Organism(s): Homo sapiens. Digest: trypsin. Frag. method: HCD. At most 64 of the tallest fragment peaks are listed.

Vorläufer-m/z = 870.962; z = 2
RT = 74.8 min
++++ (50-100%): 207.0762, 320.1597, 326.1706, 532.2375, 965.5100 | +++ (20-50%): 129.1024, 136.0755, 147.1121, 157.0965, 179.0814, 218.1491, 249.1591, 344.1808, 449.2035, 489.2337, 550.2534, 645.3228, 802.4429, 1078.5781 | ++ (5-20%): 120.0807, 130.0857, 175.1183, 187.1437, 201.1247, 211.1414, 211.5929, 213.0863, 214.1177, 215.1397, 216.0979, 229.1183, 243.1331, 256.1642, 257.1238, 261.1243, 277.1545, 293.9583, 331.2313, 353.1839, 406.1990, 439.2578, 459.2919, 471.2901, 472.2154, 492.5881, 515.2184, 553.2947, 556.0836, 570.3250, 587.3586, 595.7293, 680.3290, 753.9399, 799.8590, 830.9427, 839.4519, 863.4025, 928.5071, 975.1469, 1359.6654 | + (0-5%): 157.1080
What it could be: {"[Carbamyl]-YLETLLYSQQQLAK": 0.99}
Modified residues: carbamylation on the N-terminus
Molecular formula: C79H125N19O25
Theoretical neutral mass: 1739.9094 Da
Backbone bonds with an ion: 12 of 13
Protein's organism: Homo sapiens
Precursor neutral mass: 1739.909 Da
Explained peaks:
147.1121,y1+
218.1491,y2+
331.2313,y3+
459.2919,y4+
587.3586,y5+
802.4429,y7+
965.5100,y8+
1078.5781,y9+
207.0762,b1+
320.1597,b2+
449.2035,b3+
550.2534,b4+
129.1024,y1-H2O+
130.0857,y1-NH3+
201.1247,y2-NH3+
570.3250,y5-NH3+
532.2375,b4-H2O+
645.3228,b5-H2O+
179.0814,a1+
187.1437,internal-TL-CO
215.1397,internal-TL
216.0979,internal-SQ
243.1331,internal-LE
249.1591,internal-LY-CO
257.1238,internal-QQ
277.1545,internal-LY
326.1706,internal-LET-H2O
344.1808,internal-LET
472.2154,internal-SQQQ
136.0755,Imm-Y